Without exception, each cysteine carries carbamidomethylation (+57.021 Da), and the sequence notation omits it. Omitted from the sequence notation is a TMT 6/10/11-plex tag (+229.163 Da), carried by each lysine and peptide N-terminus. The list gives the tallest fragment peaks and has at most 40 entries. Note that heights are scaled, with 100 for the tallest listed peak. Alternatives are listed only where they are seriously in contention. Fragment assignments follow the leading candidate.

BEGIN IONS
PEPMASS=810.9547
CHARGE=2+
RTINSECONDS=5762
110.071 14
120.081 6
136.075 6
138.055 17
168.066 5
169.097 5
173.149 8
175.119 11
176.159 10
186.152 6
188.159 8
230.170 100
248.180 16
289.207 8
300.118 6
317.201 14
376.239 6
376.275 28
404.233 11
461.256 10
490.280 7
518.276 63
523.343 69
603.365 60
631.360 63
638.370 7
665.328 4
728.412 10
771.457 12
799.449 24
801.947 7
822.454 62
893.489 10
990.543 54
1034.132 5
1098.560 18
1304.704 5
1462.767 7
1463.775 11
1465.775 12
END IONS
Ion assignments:
cleaved tag	230.170
y2	523.343
b5	631.360
b4	518.276
y5	822.454
a5	603.365
y7	990.543
y1	376.275
b7	799.449
b10	1098.560
b1	317.201
a7	771.457
b2	404.233
b3	461.256
y6	893.489
b6	728.412
a1	289.207
a4	490.280
y3	638.370
prec-H2O(2+)	801.947
PSD internal	300.118
immonium F	120.081
a2	376.239
y11	1304.704
PA internal	169.097
Assignment: SSGGLPAPSDFK [99%]
PTMs: only the fixed ones
Calculated mass: 1619.8925 Da
Backbone bonds with an ion: 10 of 11
Protein's organism: Mus musculus

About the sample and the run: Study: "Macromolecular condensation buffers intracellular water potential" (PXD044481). The analysed material came from Mus musculus. Recorded for this sample: material: primary lung fibroblasts; tmt channels: control, hypoosmotic, hyperosmotic, low temperature, high temperature (duplicates) mixed in one run. For digestion, trypsin was used. Note that the data were acquired on Q Exactive with HCD fragmentation.